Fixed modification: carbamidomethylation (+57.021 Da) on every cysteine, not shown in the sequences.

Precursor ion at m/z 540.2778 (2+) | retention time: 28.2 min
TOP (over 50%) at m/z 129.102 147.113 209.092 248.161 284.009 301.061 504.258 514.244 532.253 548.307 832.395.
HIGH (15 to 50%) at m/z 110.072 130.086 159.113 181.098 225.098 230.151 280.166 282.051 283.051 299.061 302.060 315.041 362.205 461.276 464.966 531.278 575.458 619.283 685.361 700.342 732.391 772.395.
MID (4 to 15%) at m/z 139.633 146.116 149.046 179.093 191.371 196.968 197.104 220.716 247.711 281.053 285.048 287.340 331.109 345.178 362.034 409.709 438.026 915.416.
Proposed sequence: [Gln->pyro-Glu]-QPVSHSVNTK (99%)
Modified residues: cyclisation to pyroglutamate on the N-terminus; Elemental formula: C46H74N14O16; Mass error: +0.3 ppm; Cleavages seen: 8 of 9; Neutral mass: 1078.541 Da; Stretches of unproven order: Q1-P2
Ions assigned: 548.307: y5, 129.102: y1-H2O, 532.253: b5, 147.113: y1, 504.258: a5, 514.244: b5-H2O, 832.395: b8, 248.161: y2, 209.092: b2, 130.086: y1-NH3, 685.361: y6, 362.205: y3, 772.395: y7, 619.283: b6, 225.098: int SH, 110.072: Imm-H, 181.098: a2, 700.342: b7-H2O, 461.276: y4, 280.166: a3, 531.278: precursor-H2O++, 230.151: y2-H2O, 345.178: y3-NH3, 197.104: int SH-CO

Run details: Derived from Homo sapiens. Protease: trypsin. These are HCD spectra.